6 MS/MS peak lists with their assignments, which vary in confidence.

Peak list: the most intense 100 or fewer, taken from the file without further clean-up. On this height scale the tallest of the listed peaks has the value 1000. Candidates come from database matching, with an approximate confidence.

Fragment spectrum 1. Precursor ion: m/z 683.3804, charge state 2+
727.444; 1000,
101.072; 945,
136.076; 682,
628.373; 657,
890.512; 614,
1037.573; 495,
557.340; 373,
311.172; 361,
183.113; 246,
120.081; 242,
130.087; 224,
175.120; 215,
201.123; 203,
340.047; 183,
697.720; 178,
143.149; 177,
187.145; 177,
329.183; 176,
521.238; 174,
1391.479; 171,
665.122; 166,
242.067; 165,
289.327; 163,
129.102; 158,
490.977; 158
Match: VTQFYVAPTALR [very strong, 99%]
Modified residues: none | Molecular formula: C64H100N16O17 | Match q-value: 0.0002
What each peak is:
101.07  Imm-Q
120.08  Imm-F
136.08  Imm-Y
175.12  y1
183.11  b2-H2O
201.12  b2
311.17  b3-H2O
329.18  b3
557.34  y5
628.37  y6
727.44  y7
890.51  y8
1037.57  y9

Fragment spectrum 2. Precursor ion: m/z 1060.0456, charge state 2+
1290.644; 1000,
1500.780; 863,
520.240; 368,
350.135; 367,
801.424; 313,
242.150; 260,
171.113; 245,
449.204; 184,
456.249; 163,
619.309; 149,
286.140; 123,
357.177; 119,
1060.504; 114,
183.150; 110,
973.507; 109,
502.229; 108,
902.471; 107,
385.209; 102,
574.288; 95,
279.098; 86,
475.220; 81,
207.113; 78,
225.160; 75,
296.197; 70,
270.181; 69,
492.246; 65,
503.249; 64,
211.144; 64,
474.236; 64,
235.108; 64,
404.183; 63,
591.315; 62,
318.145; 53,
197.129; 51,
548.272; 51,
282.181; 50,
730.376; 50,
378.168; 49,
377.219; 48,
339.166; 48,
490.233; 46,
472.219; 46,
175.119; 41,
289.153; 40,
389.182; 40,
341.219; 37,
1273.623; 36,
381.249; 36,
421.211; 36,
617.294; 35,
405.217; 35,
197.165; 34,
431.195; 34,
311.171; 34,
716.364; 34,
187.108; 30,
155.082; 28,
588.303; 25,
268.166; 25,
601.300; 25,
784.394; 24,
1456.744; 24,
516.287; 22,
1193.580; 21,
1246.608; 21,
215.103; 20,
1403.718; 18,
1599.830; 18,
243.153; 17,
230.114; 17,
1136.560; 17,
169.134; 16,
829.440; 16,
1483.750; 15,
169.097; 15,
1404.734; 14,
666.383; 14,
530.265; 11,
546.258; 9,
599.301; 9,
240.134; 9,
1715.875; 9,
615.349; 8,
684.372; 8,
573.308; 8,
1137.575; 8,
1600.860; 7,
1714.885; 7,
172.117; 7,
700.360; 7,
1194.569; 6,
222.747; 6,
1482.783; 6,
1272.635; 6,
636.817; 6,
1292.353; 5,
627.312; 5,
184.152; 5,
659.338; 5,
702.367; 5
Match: AVAYDVPIPGYATPSTNNLR [very strong, 99%]
Modified residues: none | Molecular formula: C95H147N25O30 | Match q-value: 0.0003
What each peak is:
155.08  int. PG
169.13  int. VP-CO
171.11  b2
172.12  b2 iso1
175.12  y1
183.15  int. PI-CO
184.15  int. PI-CO iso1
187.11  int. DV-CO
197.13  int. VP
207.11  int. AY-CO
211.14  int. PI
215.10  int. DV
235.11  int. AY
242.15  b3
243.15  b3 iso1
268.17  int. IPG
279.10  int. YD
286.14  int. TPS
318.15  int. PGY
350.14  int. AYD
357.18  int. ATPS
377.22  a4
378.17  int. YDV
389.18  int. PGYA
405.22  b4
449.20  int. VAYD
475.22  int. YDVP
490.23  int. PGYAT
492.25  a5
502.23  b5-H2O
516.29  y4
520.24  b5
588.30  y11-H2O 2+
591.32  a6
601.30  b6-H2O
619.31  b6
627.31  int. PSTNNL
636.82  y12-H2O 2+
702.37  y13 2+
716.36  b7
784.39  y7-NH3
801.42  y7
829.44  b8
902.47  y8
973.51  y9
1136.56  y10
1193.58  y11
1272.64  y12-H2O
1273.62  y12-NH3
1290.64  y12
1403.72  y13
1404.73  y13 iso1
1482.78  y14-H2O
1483.75  y14-NH3
1500.78  y14
1599.83  y15
1714.89  y16
1715.88  y16 iso1

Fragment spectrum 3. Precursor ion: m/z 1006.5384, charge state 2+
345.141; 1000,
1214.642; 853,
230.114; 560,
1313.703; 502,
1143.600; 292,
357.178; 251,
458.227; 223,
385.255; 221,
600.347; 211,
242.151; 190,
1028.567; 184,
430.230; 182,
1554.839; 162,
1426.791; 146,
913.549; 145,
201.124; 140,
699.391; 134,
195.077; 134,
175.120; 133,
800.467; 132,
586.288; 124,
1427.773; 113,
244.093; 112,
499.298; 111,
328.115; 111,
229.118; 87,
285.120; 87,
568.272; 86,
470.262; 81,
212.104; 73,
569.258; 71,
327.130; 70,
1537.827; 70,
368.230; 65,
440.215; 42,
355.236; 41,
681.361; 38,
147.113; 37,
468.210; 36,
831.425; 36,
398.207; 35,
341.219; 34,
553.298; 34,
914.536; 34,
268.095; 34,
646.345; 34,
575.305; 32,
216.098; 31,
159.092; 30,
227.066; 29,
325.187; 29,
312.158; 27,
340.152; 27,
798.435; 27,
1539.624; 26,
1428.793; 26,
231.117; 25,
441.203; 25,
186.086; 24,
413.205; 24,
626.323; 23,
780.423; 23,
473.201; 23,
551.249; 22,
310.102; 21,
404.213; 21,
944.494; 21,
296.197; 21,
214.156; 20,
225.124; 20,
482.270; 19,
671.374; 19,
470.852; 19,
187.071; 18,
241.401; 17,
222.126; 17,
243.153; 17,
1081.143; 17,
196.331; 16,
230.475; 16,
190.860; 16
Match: TQDIQLVADDLTVTNPIR [very strong, 99%]
Modified residues: none | Molecular formula: C86H146N24O31 | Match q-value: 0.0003
What each peak is:
175.12  y1
187.07  int. AD
201.12  int. TV
212.10  b2-H2O
214.16  int. IQ-CO
216.10  int. TN
229.12  int. DI
230.11  b2
231.12  b2 iso1
242.15  int. IQ
243.15  int. IQ iso1
244.09  int. QD
325.19  int. NPI
327.13  b3-H2O
328.12  b3-NH3
341.22  int. QLV
345.14  b3
355.24  int. IQL
357.18  int. QDI
368.23  y3-NH3
385.26  y3
430.23  a4
440.22  b4-H2O
441.20  b4-NH3
458.23  b4
470.26  int. DIQL
482.27  y4-NH3
499.30  y4
568.27  b5-H2O
569.26  b5-NH3
586.29  b5
600.35  y5
681.36  b6-H2O
780.42  b7-H2O
798.44  b7
800.47  y7
913.55  y8
1028.57  y9
1143.60  y10
1214.64  y11
1313.70  y12
1426.79  y13
1537.83  y14-NH3
1554.84  y14

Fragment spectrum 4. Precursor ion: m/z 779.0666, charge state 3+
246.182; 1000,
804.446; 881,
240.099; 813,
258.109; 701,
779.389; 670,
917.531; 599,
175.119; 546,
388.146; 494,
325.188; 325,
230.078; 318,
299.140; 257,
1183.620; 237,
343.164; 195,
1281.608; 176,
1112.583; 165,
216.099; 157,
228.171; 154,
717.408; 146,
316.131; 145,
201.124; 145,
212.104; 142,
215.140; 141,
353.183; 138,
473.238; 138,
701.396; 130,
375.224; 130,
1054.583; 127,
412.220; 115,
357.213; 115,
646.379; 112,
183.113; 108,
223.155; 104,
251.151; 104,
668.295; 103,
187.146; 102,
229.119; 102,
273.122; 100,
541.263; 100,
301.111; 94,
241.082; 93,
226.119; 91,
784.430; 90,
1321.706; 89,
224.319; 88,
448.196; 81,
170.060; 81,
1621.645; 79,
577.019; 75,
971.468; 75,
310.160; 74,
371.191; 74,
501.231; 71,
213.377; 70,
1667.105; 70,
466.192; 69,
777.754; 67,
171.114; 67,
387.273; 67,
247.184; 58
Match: SANDLLNKDFYHLSAGTIEVK [very strong, 99%]
Modified residues: none | Molecular formula: C104H163N27O34 | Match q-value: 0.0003
What each peak is:
216.10  int. SAG
228.17  y2-H2O
246.18  y2
247.18  y2 iso1
273.12  b3
301.11  int. AND
343.16  int. NDL
357.21  y3-H2O
375.22  y3
388.15  b4
448.20  int. FYH
473.24  a5
501.23  b5
646.38  y6
717.41  y7
804.45  y8
917.53  y9
971.47  b9
1054.58  y10
1281.61  b11

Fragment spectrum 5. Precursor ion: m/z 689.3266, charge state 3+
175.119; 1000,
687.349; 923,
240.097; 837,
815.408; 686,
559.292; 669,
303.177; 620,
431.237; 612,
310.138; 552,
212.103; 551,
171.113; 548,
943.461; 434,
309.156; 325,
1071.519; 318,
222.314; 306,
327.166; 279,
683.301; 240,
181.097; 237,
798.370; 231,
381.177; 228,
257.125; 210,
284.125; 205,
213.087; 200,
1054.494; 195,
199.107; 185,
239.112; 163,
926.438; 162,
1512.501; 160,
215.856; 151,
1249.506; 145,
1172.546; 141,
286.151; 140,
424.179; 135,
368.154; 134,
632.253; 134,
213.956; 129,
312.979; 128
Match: GGPPDASSQPTQQQQQQQR [very strong, 99%]
Modified residues: none | Molecular formula: C82H132N30O33 | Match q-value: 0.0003
What each peak is:
171.11  int. PT-CO
175.12  y1
181.10  int. PT-H2O
199.11  int. PT
212.10  b3
213.09  int. PD
257.13  int. QQ
284.13  int. PDA
286.15  y2-NH3
303.18  y2
309.16  b4
310.14  int. PPD
327.17  int. QPT
381.18  int. PPDA
424.18  b5
431.24  y3
559.29  y4
687.35  y5
798.37  y6-NH3
815.41  y6
926.44  y7-NH3
943.46  y7
1054.49  y8-NH3
1071.52  y8

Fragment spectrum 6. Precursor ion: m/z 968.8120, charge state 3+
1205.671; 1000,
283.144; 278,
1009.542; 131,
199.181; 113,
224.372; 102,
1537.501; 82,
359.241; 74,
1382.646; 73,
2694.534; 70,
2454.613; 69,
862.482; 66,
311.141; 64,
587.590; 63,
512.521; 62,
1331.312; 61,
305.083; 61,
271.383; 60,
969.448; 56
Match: FYTDEGNFDIVGNNIPVFFIQDAIR [weak, 60%]
What each peak is:
283.14  a2
311.14  b2
359.24  y3
862.48  y7
1009.54  y8
1205.67  y10

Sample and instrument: Derived from Sordaria macrospora. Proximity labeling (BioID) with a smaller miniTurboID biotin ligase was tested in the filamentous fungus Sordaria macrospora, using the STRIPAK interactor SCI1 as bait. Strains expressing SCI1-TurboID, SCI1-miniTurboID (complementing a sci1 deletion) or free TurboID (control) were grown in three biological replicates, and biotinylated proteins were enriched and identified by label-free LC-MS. Digest: trypsin. Acquisition instrument: Q Exactive HF. These are deconvoluted peaks, so an ion of higher charge, the precursor included, can appear at its 1+ m/z.